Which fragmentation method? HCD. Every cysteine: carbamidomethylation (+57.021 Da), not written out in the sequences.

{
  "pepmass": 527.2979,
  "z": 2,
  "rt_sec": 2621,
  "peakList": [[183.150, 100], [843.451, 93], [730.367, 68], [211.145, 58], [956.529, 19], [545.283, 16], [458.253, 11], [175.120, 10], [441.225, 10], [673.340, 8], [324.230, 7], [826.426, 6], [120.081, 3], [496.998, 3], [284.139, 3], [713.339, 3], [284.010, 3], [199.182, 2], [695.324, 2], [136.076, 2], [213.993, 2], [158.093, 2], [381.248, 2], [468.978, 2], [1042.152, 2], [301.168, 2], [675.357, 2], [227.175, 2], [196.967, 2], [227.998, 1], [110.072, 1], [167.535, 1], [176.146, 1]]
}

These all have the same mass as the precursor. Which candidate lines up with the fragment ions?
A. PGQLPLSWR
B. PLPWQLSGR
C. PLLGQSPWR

(C)
The b and y ion matches total 2 for A, 4 for B and 10 for C.

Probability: 99%
Matched peaks: 183.15 a2, 843.45 y7, 730.37 y6, 211.15 b2, 956.53 y8, 545.28 y4, 458.25 y3, 175.12 y1, 441.23 y3-NH3, 673.34 y5, 324.23 b3, 826.43 y7-NH3, 284.14 int(PW), 713.34 y6-NH3, 199.18 int(LL-CO), 158.09 y1-NH3, 381.25 b4, 227.18 int(LL)